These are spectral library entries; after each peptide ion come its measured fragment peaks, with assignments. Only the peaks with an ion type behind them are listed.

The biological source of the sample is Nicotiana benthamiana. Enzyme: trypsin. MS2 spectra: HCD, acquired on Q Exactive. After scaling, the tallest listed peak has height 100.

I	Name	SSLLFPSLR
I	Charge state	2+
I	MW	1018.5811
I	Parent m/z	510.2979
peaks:
158.092 12 = y1-NH3
173.128 9 = internal-SL-CO
175.070 11 = b2
175.119 51 = y1
199.180 22 = internal-LL-CO
201.122 9 = internal-SL
227.175 19 = internal-LL
270.144 59 = b3-H2O
288.155 24 = b3
373.243 6 = a4
401.236 7 = b4
455.258 9 = y4-NH3
472.287 88 = y4
602.330 6 = y5-NH3
619.355 100 = y5
715.408 5 = y6-NH3
732.439 67 = y6
845.519 20 = y7
ID confidence: 99%

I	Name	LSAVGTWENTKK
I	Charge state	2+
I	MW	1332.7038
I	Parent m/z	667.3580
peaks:
173.128 11 = a2
183.113 21 = b2-H2O
201.123 13 = b2
244.165 16 = a3
254.149 46 = b3-H2O
272.160 21 = b3
482.249 10 = y8^2
490.297 7 = y4
531.782 10 = y9^2
567.300 11 = y10^2
610.816 15 = y11^2
619.342 9 = y5
805.418 16 = y6
906.468 15 = y7
945.478 12 = y8-H2O
963.488 100 = y8
1062.557 23 = y9
1133.592 18 = y10
1220.623 11 = y11
ID confidence: 99%